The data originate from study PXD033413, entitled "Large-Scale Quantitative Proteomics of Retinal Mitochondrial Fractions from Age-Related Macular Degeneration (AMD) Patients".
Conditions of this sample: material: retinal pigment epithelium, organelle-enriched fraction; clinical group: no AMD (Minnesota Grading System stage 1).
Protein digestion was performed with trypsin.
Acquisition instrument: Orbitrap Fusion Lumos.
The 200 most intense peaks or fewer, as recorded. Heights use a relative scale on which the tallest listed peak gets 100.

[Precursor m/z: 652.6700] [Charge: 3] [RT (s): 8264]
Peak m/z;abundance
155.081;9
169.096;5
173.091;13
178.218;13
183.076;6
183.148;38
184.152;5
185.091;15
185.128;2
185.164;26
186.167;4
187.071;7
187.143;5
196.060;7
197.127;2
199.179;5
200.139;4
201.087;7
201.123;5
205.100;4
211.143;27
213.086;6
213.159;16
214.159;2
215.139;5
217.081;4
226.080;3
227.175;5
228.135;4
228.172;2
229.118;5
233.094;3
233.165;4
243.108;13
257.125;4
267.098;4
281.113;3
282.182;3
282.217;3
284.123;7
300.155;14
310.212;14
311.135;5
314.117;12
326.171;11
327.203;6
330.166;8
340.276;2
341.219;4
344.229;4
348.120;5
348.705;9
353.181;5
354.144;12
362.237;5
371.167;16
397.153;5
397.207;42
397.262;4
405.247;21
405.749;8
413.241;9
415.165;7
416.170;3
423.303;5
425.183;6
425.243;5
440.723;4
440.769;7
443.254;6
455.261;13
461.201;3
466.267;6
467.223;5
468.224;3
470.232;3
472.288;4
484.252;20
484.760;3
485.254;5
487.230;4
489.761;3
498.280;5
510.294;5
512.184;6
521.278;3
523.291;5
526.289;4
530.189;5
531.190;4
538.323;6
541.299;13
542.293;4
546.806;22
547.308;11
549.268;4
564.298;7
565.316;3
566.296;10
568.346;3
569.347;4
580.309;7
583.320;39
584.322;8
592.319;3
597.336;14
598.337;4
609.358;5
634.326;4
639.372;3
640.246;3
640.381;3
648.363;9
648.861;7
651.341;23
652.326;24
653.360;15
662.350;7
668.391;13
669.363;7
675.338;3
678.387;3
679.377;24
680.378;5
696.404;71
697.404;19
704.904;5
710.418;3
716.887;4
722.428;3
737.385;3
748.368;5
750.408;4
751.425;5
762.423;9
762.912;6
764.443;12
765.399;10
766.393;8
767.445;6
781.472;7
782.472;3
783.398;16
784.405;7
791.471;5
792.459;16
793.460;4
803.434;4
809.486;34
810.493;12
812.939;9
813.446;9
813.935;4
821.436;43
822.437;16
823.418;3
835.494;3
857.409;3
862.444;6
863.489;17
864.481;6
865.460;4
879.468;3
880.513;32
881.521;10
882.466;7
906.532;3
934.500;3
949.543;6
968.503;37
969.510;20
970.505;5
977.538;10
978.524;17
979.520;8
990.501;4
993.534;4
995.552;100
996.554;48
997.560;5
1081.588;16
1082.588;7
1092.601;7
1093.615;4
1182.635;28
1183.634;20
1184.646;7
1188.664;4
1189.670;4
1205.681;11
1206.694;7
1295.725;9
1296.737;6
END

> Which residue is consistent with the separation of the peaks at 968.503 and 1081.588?
Here the gap is 113.085, a match for leucine or isoleucine (L/I) with its residue mass of 113.084.

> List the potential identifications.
{"EAMTDIITLFGLSSN(deam)SKK": 0.95}

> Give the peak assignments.
  362.237 y3+
  564.298 y5+
  326.171 y6++
  821.436 y8+
  968.503 y9+
  484.760 y9++
  1081.588 y10+
  541.299 y10++
  1182.635 y11+
  1295.725 y12+
  648.363 y12++
  704.904 y13++
  762.423 y14++
  812.939 y15++
  201.087 b2+
  344.229 y3-H2O+
  803.434 y8-H2O+
  183.076 b2-H2O+
  314.117 b3-H2O+
  415.165 b4-H2O+
  530.189 b5-H2O+
  857.409 b8-H2O+
  173.091 a2+
  330.166 internal-TDI
  348.120 internal-MTD
  416.170 b4-H2O+ M+1
  648.861 y12++ M+1
  813.446 y15++ M+1
  822.437 y8+ M+1
  969.510 y9+ M+1
  970.505 y9+ M+2
  1082.588 y10+ M+1
  1183.634 y11+ M+1
  1184.646 y11+ M+2
  1296.737 y12+ M+1